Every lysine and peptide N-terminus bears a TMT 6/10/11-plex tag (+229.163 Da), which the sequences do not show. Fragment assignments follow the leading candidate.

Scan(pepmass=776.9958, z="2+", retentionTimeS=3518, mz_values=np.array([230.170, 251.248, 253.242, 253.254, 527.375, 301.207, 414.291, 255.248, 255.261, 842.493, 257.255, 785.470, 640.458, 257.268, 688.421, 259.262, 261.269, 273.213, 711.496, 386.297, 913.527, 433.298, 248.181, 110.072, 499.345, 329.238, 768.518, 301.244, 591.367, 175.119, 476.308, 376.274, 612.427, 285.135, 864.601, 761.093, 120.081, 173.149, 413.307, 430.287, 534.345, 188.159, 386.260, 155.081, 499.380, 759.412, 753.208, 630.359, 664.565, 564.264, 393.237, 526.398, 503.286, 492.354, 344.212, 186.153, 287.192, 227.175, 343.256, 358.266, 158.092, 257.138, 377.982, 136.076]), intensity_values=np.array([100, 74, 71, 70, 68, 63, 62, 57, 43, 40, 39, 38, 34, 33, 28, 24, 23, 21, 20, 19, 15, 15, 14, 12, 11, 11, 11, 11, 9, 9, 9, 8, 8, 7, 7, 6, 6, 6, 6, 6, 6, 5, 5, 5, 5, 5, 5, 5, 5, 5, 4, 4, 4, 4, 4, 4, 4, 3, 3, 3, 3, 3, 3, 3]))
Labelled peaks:
- y1 +K, 376.274
- y2 +G, 433.298
- y3 +T, 534.345
- y4 +G, 591.367
- y5 +P, 688.421
- y6 +P, 785.470
- y6++, 393.237
- y7 +G, 842.493
- y8 +A, 913.527
- b1 +A, 301.207
- b2 +I, 414.291
- b3 +L, 527.375
- b4 +L, 640.458
- b5 +A, 711.496
- b6 +G, 768.518
- y1-H2O, 358.266
- a1, 273.213
- a2, 386.297
- a3, 499.380
- cleaved tag, 230.170
Sequence: AILLAGPPGTGK (very strong)
Theoretical neutral mass: 1551.9754 Da
Error: +1.1 ppm
Explained intensity: 47%
Cleavages seen: 11 of 11
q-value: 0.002
Protein's organism: Pisum sativum
Residues whose order the peaks leave open: none

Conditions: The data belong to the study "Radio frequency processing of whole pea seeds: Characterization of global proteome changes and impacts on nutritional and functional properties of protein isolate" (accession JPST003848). The sample was prepared from Lathyrus oleraceus subsp. oleraceus. The sample: material: seed protein isolate. The proteins underwent trypsin digestion. The peptides were measured on Q Exactive.